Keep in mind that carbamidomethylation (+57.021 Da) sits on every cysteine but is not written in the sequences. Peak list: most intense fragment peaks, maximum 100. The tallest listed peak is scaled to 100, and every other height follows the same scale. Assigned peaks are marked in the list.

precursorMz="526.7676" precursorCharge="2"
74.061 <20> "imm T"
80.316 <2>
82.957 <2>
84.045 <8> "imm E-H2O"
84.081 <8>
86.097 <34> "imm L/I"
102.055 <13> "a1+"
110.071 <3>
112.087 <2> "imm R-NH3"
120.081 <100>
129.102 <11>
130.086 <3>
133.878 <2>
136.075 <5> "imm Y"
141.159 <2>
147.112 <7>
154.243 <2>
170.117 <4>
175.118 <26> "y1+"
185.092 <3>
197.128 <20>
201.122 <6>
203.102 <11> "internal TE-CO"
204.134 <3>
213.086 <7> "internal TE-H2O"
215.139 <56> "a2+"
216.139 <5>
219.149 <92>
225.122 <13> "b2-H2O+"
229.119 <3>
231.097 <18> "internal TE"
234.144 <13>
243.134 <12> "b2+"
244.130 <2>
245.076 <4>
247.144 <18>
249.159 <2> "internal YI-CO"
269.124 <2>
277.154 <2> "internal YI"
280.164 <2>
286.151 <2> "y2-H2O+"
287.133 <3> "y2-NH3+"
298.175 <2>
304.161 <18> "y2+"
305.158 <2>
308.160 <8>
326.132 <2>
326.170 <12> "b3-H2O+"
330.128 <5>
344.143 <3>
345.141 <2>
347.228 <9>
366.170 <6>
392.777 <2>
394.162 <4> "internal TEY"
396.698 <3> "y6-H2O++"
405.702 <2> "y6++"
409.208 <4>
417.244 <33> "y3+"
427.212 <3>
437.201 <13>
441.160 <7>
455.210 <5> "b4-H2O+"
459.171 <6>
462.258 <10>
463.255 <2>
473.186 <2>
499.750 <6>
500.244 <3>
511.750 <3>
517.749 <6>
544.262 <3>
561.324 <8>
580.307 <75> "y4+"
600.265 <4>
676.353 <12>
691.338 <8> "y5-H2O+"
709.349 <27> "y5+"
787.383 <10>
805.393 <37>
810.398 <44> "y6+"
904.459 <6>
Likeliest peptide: ELTEYIER, probability 0.99
Mods: none
Chemical formula: C46H73N11O17
Precursor error: +2.0 ppm
Intensity explained: 48%
Bond coverage: 6 of 7
Protein match: Pyruvate oxidase (BATR1942_20900, A0ABN3ZHM6)
Protein's organism: Bacillus atrophaeus
Stretches of unproven order: E1-L2
Probably co-isolated: FVEDVDLSK [z=2] - y1+ 147.112, y2+ 234.144, b2+ 247.144, y3+ 347.228, y4+ 462.258, y5+ 561.324, y6+ 676.353, y7+ 805.393, y8+ 904.459

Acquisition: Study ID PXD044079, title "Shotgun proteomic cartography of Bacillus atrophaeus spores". Sample species: Bacillus atrophaeus ATCC 9372. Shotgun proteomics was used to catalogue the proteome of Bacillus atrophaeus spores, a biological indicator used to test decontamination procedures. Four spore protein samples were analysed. Recorded for this sample: strain: ATCC 9372; material: spores; extract: SDS-PAGE single band, trypsin digest. Protein cleavage by trypsin. The instrument in this experiment was Q Exactive HF.